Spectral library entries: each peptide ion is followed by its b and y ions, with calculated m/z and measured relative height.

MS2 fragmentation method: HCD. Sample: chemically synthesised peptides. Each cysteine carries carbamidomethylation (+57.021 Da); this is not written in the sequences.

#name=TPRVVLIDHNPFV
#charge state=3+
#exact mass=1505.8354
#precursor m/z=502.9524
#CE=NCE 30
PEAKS
118.09 <12>(y1) 227.64 <1>(b4++)
265.15 <2>(y2) 277.18 <3>(b5++)
333.72 <2>(b6++) 362.21 <1>(y3)
454.28 <3>(b4) 516.30 <16>(b9++)
553.35 <10>(b5) 573.32 <100>(b10++)
621.85 <33>(b11++) 666.43 <7>(b6)
695.39 <6>(b12++) 728.34 <1>(y6)
779.51 <2>(b7) 894.54 <5>(b8)
1031.60 <2>(b9) 1145.64 <1>(b10)
//

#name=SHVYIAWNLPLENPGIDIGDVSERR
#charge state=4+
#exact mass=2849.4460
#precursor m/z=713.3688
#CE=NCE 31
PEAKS
175.12 <5>(y1) 225.10 <5>(b2)
323.69 <1>(y5++) 324.17 <8>(b3)
331.22 <3>(y2) 429.22 <2>(b7++)
438.57 <1>(y12+++) 466.25 <6>(y8++)
486.24 <1>(b8++) 487.23 <8>(b4)
523.76 <2>(y9++) 542.78 <2>(b9++)
589.64 <14>(y16+++) 600.31 <10>(b5)
608.82 <2>(y11++) 627.33 <2>(y17+++)
646.36 <7>(y5) 657.34 <21>(y12++)
671.35 <23>(b6) 714.37 <25>(y13++)
761.39 <1>(y6) 778.89 <12>(y14++)
818.41 <1>(y7) 835.43 <12>(y15++)
857.43 <9>(b7) 883.96 <100>(y16++)
931.50 <7>(y8) 940.50 <5>(y17++)
971.47 <19>(b8) 997.52 <3>(y18++)
1046.52 <1>(y9) 1084.56 <4>(b9)
1313.68 <1>(y12) 1313.68 <1>(y23++)
//

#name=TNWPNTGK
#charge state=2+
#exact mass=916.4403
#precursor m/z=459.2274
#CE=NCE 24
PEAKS
147.11 <3>(y1) 204.13 <4>(y2)
216.10 <72>(b2) 258.64 <1>(y5++)
305.18 <6>(y3) 351.68 <10>(y6++)
402.18 <11>(b3) 408.70 <2>(y7++)
419.22 <10>(y4) 516.28 <100>(y5)
702.36 <82>(y6) 816.40 <5>(y7)
//

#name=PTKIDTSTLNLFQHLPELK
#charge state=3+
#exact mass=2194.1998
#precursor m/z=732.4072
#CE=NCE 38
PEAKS
147.11 <41>(y1) 199.11 <23>(b2)
260.20 <50>(y2) 327.20 <19>(b3)
368.72 <1>(y6++) 389.24 <5>(y3)
422.72 <1>(b8++) 440.29 <15>(b4)
479.27 <5>(b9++) 486.29 <100>(y4)
536.29 <4>(b10++) 555.31 <8>(b5)
592.83 <1>(b11++) 599.38 <17>(y5)
656.36 <4>(b6) 666.36 <3>(b12++)
736.44 <17>(y6) 743.39 <4>(b7)
844.44 <8>(b8) 855.46 <2>(b15++)
864.49 <6>(y7) 878.47 <2>(y15++)
957.53 <6>(b9) 968.51 <5>(b17++)
1011.56 <12>(y8) 1071.57 <6>(b10)
1124.65 <4>(y9) 1184.65 <3>(b11)
1238.69 <7>(y10) 1331.72 <1>(b12)
1351.77 <2>(y11)
//

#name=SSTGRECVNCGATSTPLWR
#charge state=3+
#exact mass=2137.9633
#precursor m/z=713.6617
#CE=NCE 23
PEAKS
175.12 <9>(y1) 286.17 <10>(y4++)
430.73 <6>(y7++) 439.20 <3>(b8++)
496.22 <12>(b9++) 571.34 <71>(y4)
574.78 <21>(y10++) 576.23 <28>(b10++)
604.74 <24>(b11++) 618.28 <4>(b6)
672.38 <32>(y5) 681.34 <4>(y12++)
690.79 <35>(b13++) 734.30 <4>(b14++)
759.41 <62>(y6) 784.83 <5>(b15++)
860.46 <100>(y7) 877.38 <28>(b8)
903.92 <4>(y15++) 931.50 <17>(y8)
982.93 <13>(b18++) 982.96 <13>(y17++)
988.52 <45>(y9) 991.43 <21>(b9)
1148.55 <12>(y10) 1279.52 <6>(b12)
//

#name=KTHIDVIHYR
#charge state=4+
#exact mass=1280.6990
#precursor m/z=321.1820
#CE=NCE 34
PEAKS
175.12 <55>(y1) 184.11 <1>(b3++)
230.15 <1>(b2) 232.13 <1>(b6+++)
238.12 <68>(y3++) 268.15 <1>(y6+++)
294.67 <22>(y4++) 298.16 <4>(b5++)
315.52 <1>(b8+++) 338.18 <100>(y2)
344.20 <7>(y5++) 347.70 <1>(b6++)
351.53 <20>(y8+++) 367.21 <3>(b3)
385.21 <5>(y9+++) 401.71 <13>(y6++)
404.24 <1>(b7++) 475.24 <84>(y3)
480.29 <1>(b4) 526.79 <1>(y8++)
577.31 <1>(y9++) 588.33 <30>(y4)
595.32 <2>(b5) 687.39 <7>(y5)
694.39 <1>(b6) 802.42 <12>(y6)
915.50 <1>(y7)
//

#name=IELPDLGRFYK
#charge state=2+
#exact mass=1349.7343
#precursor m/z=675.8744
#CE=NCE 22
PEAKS
147.11 <2>(y1) 243.13 <45>(b2)
310.18 <2>(y2) 356.22 <30>(b3)
457.24 <3>(y3) 498.27 <56>(y8++)
554.81 <100>(y9++) 568.30 <15>(b5)
619.33 <11>(y10++) 670.37 <8>(y5)
681.38 <3>(b6) 783.45 <19>(y6)
898.48 <3>(y7) 995.53 <68>(y8)
1041.57 <3>(b9) 1108.61 <9>(y9)
1204.64 <7>(b10)
//

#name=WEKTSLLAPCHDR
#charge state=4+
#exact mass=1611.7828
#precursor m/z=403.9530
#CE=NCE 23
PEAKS
175.12 <5>(y1) 214.11 <1>(y3++)
228.77 <1>(y5+++) 252.45 <1>(y6+++)
290.14 <7>(y7+++) 290.15 <7>(y2)
294.12 <3>(y4++) 316.13 <3>(b2)
327.84 <1>(y8+++) 342.65 <100>(y5++)
373.20 <3>(b6++) 378.17 <55>(y6++)
390.53 <4>(y10+++) 427.20 <13>(y3)
433.23 <3>(y11+++) 434.71 <38>(y7++)
465.26 <1>(b8++) 476.24 <17>(y12+++)
480.23 <1>(b12+++) 491.25 <7>(y8++)
534.77 <6>(y9++) 585.29 <15>(y10++)
587.24 <8>(y4) 632.30 <5>(b5)
684.29 <34>(y5) 745.39 <6>(b6)
755.33 <7>(y6) 868.41 <1>(y7)
//

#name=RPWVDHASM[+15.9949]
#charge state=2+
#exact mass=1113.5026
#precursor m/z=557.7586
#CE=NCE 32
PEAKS
166.05 <32>(y1) 253.09 <42>(y2)
254.16 <6>(b2) 324.12 <9>(y3)
396.20 <100>(b6++) 431.72 <37>(b7++)
440.24 <7>(b3) 461.18 <3>(y4)
475.24 <36>(b8++) 539.31 <7>(b4)
576.21 <3>(y5) 654.34 <83>(b5)
675.28 <1>(y6) 791.39 <36>(b6)
861.36 <1>(y7) 862.43 <24>(b7)
949.46 <5>(b8) 958.41 <3>(y8)
//

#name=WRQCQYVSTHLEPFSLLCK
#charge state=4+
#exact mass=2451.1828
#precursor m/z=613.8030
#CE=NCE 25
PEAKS
147.11 <12>(y1) 307.14 <13>(y2)
316.14 <10>(b4++) 343.19 <7>(b2)
380.17 <22>(b5++) 420.23 <21>(y3)
432.74 <33>(y7++) 461.70 <20>(b6++)
471.25 <8>(b3) 511.24 <11>(b7++)
530.25 <7>(b12+++) 533.31 <12>(y4)
562.60 <13>(b13+++) 565.29 <5>(y14+++)
605.28 <37>(b9++) 620.34 <44>(y5)
622.33 <9>(y10++) 631.28 <6>(b4)
661.32 <9>(y16+++) 673.81 <6>(b10++)
716.37 <68>(y12++) 730.35 <7>(b11++)
756.04 <8>(y18+++) 759.34 <30>(b5)
765.90 <100>(y13++) 767.41 <10>(y6)
769.37 <7>(b18+++) 794.87 <45>(b12++)
843.40 <7>(b13++) 847.43 <71>(y14++)
864.46 <42>(y7) 911.46 <7>(y15++)
916.93 <12>(b14++) 922.40 <12>(b6)
993.51 <16>(y8)
//

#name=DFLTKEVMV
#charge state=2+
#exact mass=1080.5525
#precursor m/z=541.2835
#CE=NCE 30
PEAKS
118.09 <75>(y1) 249.13 <57>(y2)
263.10 <90>(b2) 348.20 <2>(y3)
367.69 <2>(b6++) 376.19 <18>(b3)
410.24 <5>(y7++) 417.22 <3>(b7++)
477.23 <20>(b4) 477.24 <20>(y4)
482.74 <1>(b8++) 483.77 <1>(y8++)
605.33 <30>(b5) 605.33 <30>(y5)
706.38 <68>(y6) 734.37 <43>(b6)
819.46 <65>(y7) 833.44 <100>(b7)
964.48 <33>(b8)
//

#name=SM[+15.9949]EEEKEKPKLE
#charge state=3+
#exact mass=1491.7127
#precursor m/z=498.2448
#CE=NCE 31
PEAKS
148.06 <28>(y1) 235.07 <20>(b2)
243.65 <2>(y4++) 261.14 <13>(y2)
307.70 <2>(y5++) 364.12 <5>(b3)
372.22 <1>(y6++) 389.24 <3>(y3)
436.27 <10>(y7++) 486.29 <37>(y4)
493.16 <3>(b4) 500.79 <14>(y8++)
504.22 <2>(b8++) 552.75 <1>(b9++)
565.31 <15>(y9++) 614.39 <9>(y5)
616.79 <4>(b10++) 622.20 <2>(b5)
629.83 <100>(y10++) 673.34 <5>(b11++)
703.35 <16>(y11++) 743.43 <7>(y6)
871.52 <5>(y7) 879.34 <3>(b7)
1000.57 <3>(y8) 1007.43 <1>(b8)
1129.61 <1>(y9)
//